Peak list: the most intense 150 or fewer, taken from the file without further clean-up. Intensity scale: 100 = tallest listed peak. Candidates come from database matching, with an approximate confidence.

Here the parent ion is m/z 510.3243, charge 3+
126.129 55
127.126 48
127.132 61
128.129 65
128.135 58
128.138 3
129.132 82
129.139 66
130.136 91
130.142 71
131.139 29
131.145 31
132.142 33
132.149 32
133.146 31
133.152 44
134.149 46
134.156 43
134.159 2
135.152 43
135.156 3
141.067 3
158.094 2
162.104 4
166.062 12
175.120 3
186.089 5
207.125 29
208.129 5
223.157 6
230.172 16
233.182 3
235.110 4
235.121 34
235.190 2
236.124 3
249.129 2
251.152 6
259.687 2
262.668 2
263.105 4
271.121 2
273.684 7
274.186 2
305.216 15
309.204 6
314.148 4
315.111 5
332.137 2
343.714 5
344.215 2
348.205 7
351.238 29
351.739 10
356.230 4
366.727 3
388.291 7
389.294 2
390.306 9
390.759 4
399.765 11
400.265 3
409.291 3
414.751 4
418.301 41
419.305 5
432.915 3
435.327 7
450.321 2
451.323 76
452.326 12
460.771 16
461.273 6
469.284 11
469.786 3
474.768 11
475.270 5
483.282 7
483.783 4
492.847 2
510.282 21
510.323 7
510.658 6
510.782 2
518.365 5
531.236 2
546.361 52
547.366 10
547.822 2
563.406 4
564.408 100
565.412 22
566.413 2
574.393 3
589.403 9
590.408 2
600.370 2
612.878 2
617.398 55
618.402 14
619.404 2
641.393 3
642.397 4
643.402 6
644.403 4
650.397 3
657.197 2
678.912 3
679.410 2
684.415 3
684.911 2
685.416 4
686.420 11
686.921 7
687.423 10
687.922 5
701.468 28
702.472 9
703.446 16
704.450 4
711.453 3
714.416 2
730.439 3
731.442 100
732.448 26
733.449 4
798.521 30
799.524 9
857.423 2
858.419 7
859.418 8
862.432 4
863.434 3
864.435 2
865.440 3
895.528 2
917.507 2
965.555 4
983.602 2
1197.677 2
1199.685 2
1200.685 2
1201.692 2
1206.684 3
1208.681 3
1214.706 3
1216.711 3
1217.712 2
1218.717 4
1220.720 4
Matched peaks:
  451.323 y1
  564.408 y2
  701.468 y3
  351.238 y3++
  798.521 y4
  399.765 y4++
  983.602 y6
  418.301 b1
  546.361 b2
  617.398 b3
  731.442 b4
  965.555 b6
  483.282 b6++
  547.822 y7-NH3++
  600.370 b3-NH3
  714.416 b4-NH3
  474.768 b6-NH3++
  390.306 a1
  518.365 a2
  589.403 a3
  703.446 a4
  510.323 precursor+++
  158.094 internal AN-CO
  186.089 internal AN
  207.125 internal PH-CO
  223.157 internal HL-CO
  235.121 internal PH
  251.152 internal HL
  314.148 internal QAN
  348.205 internal PHL
  305.216 whole tag
  126.129 tag reporter
  127.126 tag reporter
  127.132 tag reporter
  128.129 tag reporter
  128.135 tag reporter
  128.138 tag reporter
  129.132 tag reporter
  129.139 tag reporter
  130.136 tag reporter
  130.142 tag reporter
  131.139 tag reporter
  131.145 tag reporter
  132.142 tag reporter
  132.149 tag reporter
  133.146 tag reporter
  133.152 tag reporter
  134.149 tag reporter
  134.156 tag reporter
  134.159 tag reporter
  135.152 tag reporter
  135.156 tag reporter
  208.129 internal PH-CO isotope
  236.124 internal PH isotope
  351.739 y3++ isotope
  400.265 y4++ isotope
  419.305 b1 isotope
  452.326 y1 isotope
  475.270 b6-NH3++ isotope
  483.783 b6++ isotope
  510.658 precursor+++ isotope
  547.366 b2 isotope
  565.412 y2 isotope
  566.413 y2 2nd isotope
  590.408 a3 isotope
  618.402 b3 isotope
  619.404 b3 2nd isotope
  702.472 y3 isotope
  704.450 a4 isotope
  732.448 b4 isotope
  733.449 b4 2nd isotope
  799.524 y4 isotope
Match: [+304.2071]-LQANPHLK[+304.2071] (confident)
Monoisotopic mass: 1527.9382 Da
Mass error: +8.4 ppm
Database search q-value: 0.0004
Source protein: Aminoacylase-1 (Acy1, Q99JW2)
Protein positions: 237-244
Protein's organism: Mus musculus
Neutral mass: 1527.951 Da

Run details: The analysed material came from Mus musculus. Conditions of this sample: run type: fraction series; material: hippocampus; fraction: 7. The proteins underwent trypsin digestion. Instrument: Orbitrap Exploris 480; fragmentation: HCD.